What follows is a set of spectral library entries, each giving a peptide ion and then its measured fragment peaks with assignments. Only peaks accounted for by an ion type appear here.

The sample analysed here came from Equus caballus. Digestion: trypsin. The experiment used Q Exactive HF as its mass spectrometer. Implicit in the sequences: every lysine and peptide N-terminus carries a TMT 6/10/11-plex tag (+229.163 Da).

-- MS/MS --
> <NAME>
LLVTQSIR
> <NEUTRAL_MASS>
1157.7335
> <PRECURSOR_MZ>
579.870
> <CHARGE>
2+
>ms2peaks
Peak: 112.0873 / 106 = R-NH3 immonium
Peak: 158.0924 / 223 = y1-NH3
Peak: 173.1286 / 70 = internal-VT-CO
Peak: 175.1190 / 788 = y1
Peak: 201.1232 / 90 = internal-VT
Peak: 230.1702 / 999 = cleaved tag
Peak: 271.1764 / 103 = y2-NH3
Peak: 288.2029 / 55 = y2
Peak: 315.2593 / 227 = a1
Peak: 343.2541 / 345 = b1
Peak: 358.2079 / 70 = y3-NH3
Peak: 456.3380 / 261 = b2
Peak: 555.4065 / 202 = b3
Peak: 570.8687 / 57 = parent-H2O++
Peak: 604.3409 / 106 = y5
Peak: 638.4428 / 69 = b4-H2O
Peak: 656.4537 / 196 = b4
Peak: 703.4078 / 143 = y6
Peak: 784.5137 / 95 = b5
Peak: 816.4950 / 241 = y7
Peak: 853.5346 / 88 = b6-H2O
Peak: 871.5456 / 129 = b6
Conf.: high, 99%